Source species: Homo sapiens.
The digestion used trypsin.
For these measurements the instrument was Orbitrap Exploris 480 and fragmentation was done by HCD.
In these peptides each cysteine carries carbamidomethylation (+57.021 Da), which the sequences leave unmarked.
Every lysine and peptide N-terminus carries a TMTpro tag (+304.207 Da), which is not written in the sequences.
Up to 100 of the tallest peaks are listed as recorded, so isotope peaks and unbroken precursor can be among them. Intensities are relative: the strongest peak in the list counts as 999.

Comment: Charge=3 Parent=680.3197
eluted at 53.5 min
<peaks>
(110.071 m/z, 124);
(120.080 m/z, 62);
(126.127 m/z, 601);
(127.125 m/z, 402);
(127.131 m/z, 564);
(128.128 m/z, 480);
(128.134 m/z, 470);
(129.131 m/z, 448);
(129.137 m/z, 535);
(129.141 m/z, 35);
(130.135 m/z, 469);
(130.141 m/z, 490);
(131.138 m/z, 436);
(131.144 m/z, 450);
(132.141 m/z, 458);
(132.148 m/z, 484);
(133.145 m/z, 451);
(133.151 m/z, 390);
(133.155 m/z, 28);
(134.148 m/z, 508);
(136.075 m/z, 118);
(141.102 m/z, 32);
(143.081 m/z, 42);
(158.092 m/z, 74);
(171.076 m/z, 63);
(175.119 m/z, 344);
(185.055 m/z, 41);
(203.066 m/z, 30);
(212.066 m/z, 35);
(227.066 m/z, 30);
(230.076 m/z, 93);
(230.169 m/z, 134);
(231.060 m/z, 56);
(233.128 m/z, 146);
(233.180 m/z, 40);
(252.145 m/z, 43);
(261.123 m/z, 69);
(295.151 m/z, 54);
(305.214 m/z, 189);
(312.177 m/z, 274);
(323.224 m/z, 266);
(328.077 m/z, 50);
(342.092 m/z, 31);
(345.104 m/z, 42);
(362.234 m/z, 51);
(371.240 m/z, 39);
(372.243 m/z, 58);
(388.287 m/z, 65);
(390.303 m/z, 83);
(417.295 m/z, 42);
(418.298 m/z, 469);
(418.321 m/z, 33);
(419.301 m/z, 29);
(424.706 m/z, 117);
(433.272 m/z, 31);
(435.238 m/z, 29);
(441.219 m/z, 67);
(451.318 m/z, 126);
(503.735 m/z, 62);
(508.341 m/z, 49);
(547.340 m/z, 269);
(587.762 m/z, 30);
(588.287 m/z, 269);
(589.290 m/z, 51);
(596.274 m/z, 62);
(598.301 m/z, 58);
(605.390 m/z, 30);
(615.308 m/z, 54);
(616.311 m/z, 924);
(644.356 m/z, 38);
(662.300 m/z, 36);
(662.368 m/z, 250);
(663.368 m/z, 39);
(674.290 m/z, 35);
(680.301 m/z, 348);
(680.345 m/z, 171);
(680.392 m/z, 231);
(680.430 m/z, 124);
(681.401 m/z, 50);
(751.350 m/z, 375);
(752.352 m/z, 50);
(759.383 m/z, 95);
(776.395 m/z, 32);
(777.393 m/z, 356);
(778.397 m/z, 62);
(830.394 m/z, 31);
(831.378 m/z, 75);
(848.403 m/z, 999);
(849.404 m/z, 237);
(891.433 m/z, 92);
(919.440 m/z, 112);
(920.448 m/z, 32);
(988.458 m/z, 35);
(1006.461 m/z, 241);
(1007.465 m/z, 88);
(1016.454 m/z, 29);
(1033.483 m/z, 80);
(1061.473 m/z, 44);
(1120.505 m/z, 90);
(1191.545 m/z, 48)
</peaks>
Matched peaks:
y1 +R: 175.119
y2 +H: 312.177
y3 +E: 441.219
y4 +F: 588.287
y5 +Y: 751.350
y6 +P: 848.403
y6^2: 424.706
y7 +A: 919.440
y8 +N: 1033.483
b1 +I: 418.298
b2 +E: 547.340
b3 +D: 662.368
b4 +D: 777.393
b5 +N: 891.433
b6 +D: 1006.461
b7 +N: 1120.505
b8 +A: 1191.545
y1-NH3: 158.092
y2-NH3: 295.151
y6-H2O: 830.394
y6-NH3: 831.378
y8-NH3: 1016.454
b3-H2O: 644.356
b4-H2O: 759.383
b6-H2O: 988.458
a1: 390.303
int. DD-CO: 203.066
int. DN: 230.076
int. DD: 231.060
int. PY-CO: 233.128
int. PY: 261.123
int. DDN: 345.104
int. PYFEH: 674.290
Imm-H: 110.071
Imm-F: 120.080
Imm-Y: 136.075
intact tag: 305.214
reporter: 126.127
reporter: 127.125
reporter: 127.131
reporter: 128.128
reporter: 128.134
reporter: 129.131
reporter: 129.137
reporter: 129.141
reporter: 130.135
reporter: 130.141
reporter: 131.138
reporter: 131.144
reporter: 132.141
reporter: 132.148
reporter: 133.145
reporter: 133.151
reporter: 133.155
reporter: 134.148
b1 iso1: 419.301
y4 iso1: 589.290
b3 iso1: 663.368
y5 iso1: 752.352
b4 iso1: 778.397
y6 iso1: 849.404
y7 iso1: 920.448
b6 iso1: 1007.465
Proposed sequence: IEDDNDNAPYFEHR [99%]
Molecular formula: C82[13C]7H128N22[15N]2O31
Calculated mass: 2037.9353 Da
Matched intensity: 80%
Cleavages seen: 13 of 13
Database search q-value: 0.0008
Protein: Desmocollin-1 (DSC1, Q08554)
Position in protein: 232-245
Species: Homo sapiens